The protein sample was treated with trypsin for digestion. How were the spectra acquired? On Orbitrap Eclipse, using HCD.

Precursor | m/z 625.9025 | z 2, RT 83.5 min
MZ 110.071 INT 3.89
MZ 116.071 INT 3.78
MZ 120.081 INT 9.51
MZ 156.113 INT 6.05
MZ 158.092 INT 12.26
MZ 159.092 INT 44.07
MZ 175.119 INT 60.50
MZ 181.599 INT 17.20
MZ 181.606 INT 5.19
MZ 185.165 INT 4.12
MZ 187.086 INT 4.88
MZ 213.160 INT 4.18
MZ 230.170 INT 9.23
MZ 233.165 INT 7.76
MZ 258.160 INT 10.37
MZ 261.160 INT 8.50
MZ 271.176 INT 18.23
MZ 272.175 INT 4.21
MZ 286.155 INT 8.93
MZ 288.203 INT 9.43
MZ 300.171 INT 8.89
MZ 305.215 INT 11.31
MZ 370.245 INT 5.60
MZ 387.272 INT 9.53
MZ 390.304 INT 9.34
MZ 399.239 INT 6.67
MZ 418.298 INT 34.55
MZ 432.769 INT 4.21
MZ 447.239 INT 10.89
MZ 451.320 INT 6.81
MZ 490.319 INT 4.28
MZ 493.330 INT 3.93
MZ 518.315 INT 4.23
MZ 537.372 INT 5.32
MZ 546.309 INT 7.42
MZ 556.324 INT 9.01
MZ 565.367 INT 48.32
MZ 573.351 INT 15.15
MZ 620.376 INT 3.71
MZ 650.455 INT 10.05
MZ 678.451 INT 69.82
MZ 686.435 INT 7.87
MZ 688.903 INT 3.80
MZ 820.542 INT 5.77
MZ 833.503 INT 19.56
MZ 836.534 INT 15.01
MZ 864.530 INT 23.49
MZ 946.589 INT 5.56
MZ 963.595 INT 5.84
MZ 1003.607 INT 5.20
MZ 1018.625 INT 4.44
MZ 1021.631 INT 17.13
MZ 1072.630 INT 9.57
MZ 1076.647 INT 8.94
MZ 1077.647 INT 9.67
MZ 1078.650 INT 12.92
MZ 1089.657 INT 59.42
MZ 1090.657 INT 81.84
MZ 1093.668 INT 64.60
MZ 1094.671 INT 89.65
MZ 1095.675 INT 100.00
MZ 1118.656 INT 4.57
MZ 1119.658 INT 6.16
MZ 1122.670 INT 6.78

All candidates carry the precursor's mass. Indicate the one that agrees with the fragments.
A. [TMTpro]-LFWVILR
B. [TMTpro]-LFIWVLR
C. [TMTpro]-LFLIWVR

B, peptide [TMTpro]-LFIWVLR.

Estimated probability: 0.99
Annotation: 175.119 y1, 288.203 y2, 387.272 y3, 573.351 y4, 686.435 y5, 833.503 y6, 418.298 b1, 565.367 b2, 678.451 b3, 864.530 b4, 963.595 b5, 158.092 y1-17, 271.176 y2-17, 370.245 y3-17, 556.324 y4-17, 390.304 a1, 537.372 a2, 650.455 a3, 836.534 a4, 399.239 int(IWV), 447.239 int(FIW), 546.309 int(FIWV), 120.081 Imm-F, 159.092 Imm-W, 305.215 tag ion